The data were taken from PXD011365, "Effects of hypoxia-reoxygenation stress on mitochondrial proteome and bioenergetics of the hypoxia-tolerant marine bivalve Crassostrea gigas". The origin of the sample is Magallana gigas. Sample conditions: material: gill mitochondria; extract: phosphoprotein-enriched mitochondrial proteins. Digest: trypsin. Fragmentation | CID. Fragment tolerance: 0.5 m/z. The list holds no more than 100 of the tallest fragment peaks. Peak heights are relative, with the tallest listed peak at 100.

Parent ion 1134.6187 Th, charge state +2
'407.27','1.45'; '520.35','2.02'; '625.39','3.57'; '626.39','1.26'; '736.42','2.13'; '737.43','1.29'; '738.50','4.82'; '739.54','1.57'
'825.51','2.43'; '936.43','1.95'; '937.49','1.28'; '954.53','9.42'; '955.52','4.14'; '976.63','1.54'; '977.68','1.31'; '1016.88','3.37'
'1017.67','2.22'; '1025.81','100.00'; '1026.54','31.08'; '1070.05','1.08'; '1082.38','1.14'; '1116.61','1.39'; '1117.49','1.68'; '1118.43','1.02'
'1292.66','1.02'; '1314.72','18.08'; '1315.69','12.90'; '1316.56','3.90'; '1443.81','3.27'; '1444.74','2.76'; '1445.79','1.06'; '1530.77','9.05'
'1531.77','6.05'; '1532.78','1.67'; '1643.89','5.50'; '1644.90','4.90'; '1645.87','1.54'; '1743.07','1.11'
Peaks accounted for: y8 (976.63), y11 (1314.72), y12 (1443.81), y13 (1530.77), y14 (1643.89), y18^2+ (1025.81), b6 (625.39), b7 (738.50), b8 (825.51), b9 (954.53), b6 isotope (626.39), b7 isotope (739.54), b9 isotope (955.52), y11 isotope (1315.69), y12 isotope (1444.74), y13 isotope (1531.77), y14 isotope (1644.90)
Putative peptide: FAPPLVISEPQLNEC(cam)ISIIK
Match probability: 0.90
Precursor error: -0.3 ppm | Cleavages seen: 6 of 19 | Measured neutral mass: 2267.223 Da | Order not fixed by the main ion series: F1-A2, P3-V6, P10-L12, N13-K20